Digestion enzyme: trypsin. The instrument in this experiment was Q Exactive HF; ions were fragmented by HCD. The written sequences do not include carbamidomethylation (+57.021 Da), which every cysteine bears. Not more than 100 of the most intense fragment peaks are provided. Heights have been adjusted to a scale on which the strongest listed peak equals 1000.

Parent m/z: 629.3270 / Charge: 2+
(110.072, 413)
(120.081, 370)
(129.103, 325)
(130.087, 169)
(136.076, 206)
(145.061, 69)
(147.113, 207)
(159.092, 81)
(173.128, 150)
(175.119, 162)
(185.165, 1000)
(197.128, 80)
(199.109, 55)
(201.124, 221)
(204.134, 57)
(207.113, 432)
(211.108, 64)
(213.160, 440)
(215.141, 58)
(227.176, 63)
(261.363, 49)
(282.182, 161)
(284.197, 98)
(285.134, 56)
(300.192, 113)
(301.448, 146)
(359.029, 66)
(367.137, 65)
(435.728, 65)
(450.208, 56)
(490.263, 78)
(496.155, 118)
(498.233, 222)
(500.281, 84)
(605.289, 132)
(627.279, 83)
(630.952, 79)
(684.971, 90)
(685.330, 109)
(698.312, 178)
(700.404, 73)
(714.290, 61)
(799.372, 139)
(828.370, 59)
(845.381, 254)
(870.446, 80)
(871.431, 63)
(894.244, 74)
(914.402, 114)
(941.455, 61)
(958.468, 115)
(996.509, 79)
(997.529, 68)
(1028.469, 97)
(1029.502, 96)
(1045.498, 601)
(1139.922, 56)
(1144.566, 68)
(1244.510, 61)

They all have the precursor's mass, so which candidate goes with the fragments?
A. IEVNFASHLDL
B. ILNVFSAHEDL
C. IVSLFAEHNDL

Choose C, IVSLFAEHNDL.

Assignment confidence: 99%
Peak assignments: 110.072 imm(H) | 120.081 imm(F) | 173.128 internal SL-CO | 185.165 a2 | 201.124 internal SL | 213.160 b2 | 282.182 b3-H2O | 300.192 b3 | 367.137 internal HND | 498.233 y4 | 627.279 y5 | 698.312 y6 | 845.381 y7 | 958.468 y8 | 1028.469 y9-NH3 | 1045.498 y9 | 1144.566 y10